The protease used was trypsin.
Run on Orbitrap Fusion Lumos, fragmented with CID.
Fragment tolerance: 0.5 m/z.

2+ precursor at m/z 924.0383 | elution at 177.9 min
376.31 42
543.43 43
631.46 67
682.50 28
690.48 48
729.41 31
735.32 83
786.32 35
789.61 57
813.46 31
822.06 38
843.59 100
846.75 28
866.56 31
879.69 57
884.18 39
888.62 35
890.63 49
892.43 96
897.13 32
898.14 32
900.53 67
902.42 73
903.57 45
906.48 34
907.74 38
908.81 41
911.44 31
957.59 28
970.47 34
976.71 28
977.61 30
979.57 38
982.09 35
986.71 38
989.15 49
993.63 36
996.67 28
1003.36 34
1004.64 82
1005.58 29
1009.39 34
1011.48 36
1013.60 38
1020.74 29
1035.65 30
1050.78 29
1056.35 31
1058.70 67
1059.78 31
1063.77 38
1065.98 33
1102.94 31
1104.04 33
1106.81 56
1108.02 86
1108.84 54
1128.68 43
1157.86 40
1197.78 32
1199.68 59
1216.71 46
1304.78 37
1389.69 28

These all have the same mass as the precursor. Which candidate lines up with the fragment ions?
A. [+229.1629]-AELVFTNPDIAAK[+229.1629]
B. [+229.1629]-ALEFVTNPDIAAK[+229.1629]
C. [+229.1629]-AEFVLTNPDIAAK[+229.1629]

B

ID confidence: 0.99
Explained peaks: 376.31 -> y(1)+; 543.43 -> b(3)+; 631.46 -> y(4)+; 690.48 -> b(4)+; 789.61 -> b(5)+; 843.59 -> y(6)+; 890.63 -> b(6)+; 957.59 -> y(7)+; 976.71 -> a(7)+; 1004.64 -> b(7)+; 1005.58 -> b(7)+ iso1; 1058.70 -> y(8)+; 1059.78 -> y(8)+ iso1; 1157.86 -> y(9)+; 1216.71 -> b(9)+; 1304.78 -> y(10)+